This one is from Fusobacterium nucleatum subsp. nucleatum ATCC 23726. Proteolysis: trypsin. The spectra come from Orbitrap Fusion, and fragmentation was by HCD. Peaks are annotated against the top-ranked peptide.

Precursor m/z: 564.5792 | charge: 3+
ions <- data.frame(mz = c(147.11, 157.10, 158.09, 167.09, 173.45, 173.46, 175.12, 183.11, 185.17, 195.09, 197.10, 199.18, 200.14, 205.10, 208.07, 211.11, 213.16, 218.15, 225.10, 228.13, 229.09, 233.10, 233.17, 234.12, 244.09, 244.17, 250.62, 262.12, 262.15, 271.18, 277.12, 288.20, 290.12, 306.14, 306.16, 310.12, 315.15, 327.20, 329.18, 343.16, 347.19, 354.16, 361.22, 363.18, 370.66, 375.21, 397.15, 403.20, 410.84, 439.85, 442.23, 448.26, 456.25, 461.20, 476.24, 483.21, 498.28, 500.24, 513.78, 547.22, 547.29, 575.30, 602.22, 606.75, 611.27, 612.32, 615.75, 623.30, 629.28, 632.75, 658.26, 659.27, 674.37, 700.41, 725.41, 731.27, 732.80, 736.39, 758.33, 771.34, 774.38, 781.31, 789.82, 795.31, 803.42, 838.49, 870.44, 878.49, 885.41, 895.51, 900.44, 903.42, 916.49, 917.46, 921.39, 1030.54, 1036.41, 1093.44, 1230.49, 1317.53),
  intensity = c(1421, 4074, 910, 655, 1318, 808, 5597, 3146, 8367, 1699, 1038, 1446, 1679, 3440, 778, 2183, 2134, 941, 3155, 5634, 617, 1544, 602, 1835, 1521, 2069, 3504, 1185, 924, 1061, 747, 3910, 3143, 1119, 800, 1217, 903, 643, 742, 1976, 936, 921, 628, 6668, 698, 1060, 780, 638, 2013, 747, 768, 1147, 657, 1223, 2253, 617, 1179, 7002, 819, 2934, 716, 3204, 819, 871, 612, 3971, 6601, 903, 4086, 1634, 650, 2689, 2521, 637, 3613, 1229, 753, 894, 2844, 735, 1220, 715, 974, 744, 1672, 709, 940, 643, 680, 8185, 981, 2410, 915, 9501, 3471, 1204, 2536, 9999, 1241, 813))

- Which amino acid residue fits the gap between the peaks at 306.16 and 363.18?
  It works out to 57.02, which fits glycine (G) (residue mass 57.02).

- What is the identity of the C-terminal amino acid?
  R, arginine.

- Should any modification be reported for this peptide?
  No modifications to list.

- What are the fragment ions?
  y1 (175.12), y2 (306.16), y3 (363.18), y4 (500.24), y4^2 (250.62), y5 (629.28), y5^2 (315.15), y6 (758.33), y7 (921.39), y7^2 (461.20), y8 (1036.41), y9 (1093.44), y9^2 (547.22), y10 (1230.49), y10^2 (615.75), y11 (1317.53), y11^2 (659.27), y11^3 (439.85), y12^2 (732.80), y13^2 (789.82), b2 (228.13), b3 (375.21), b7 (771.34), y1-17 (158.09), y4-17 (483.21), y5-18 (611.27), y5-18^2 (306.14), y6-18^2 (370.66), y10-18^2 (606.75), y13-17^2 (781.31), b2-17 (211.11), a2 (200.14), internal-HGD (310.12), internal-SHGD (397.15)

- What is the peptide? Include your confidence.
  LNFSHGDYEEHGMR (prob. 0.99)
Further peaks fit a co-eluting peptide: VINEVVEEAK/2 at m/z 565.31, with y1 (147.11), b2 (213.16), y2 (218.15), b3 (327.20), y3 (347.19), b4 (456.25), y4 (476.24), y5 (575.30), y6 (674.37), y7 (803.42), y8 (917.46), y9 (1030.54)